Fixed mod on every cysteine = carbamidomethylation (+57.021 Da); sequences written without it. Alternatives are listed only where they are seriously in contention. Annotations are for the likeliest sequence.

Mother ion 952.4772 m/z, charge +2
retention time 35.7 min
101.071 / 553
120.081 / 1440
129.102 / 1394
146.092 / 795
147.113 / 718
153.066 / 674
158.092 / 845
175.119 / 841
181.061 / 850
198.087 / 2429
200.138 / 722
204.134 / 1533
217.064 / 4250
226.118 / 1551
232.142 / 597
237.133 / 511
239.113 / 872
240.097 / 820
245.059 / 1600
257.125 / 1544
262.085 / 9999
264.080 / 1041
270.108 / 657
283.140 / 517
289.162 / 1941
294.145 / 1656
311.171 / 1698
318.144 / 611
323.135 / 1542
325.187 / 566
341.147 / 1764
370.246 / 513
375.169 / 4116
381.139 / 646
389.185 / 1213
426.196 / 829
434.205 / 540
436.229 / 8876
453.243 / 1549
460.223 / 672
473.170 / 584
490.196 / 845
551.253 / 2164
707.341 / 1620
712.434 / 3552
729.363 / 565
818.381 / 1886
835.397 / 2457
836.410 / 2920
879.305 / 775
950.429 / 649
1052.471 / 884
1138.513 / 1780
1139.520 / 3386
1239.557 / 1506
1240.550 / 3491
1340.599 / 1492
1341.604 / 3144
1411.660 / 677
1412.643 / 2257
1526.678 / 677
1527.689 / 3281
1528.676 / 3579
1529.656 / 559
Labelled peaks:
101.07 a1
120.08 imm F
129.10 y1-H2O
147.11 y1
239.11 b2-H2O
240.10 b2-NH3
257.13 b2
341.15 b3-NH3
370.25 y3-H2O
712.43 y6
818.38 b8-NH3
835.40 b8
950.43 b9
Likeliest peptide: QQTFSTAADNQPQVQIK
Confidence: 90%
Modified residues: none
Formula: C81H130N24O29
Calculated monoisotopic mass: 1902.9436 Da
Precursor error: -1.9 ppm
Matched intensity: 16%
Bonds covered: 5 of 16
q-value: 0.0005
From protein: Molecular chaperone DnaK (PTTT1_LOCUS3338, A0A8J9T522)
Observed mass: 1902.940 Da
Stretches of unproven order: T3-A8, N10-Q11, P12-I16

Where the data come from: Taxonomy: Phaeodactylum tricornutum. The sample: strain: Pt1 CCMP2561; material: cells; time: 7 days. Enzyme: trypsin. MS instrument: Q Exactive HF | fragmentation: HCD.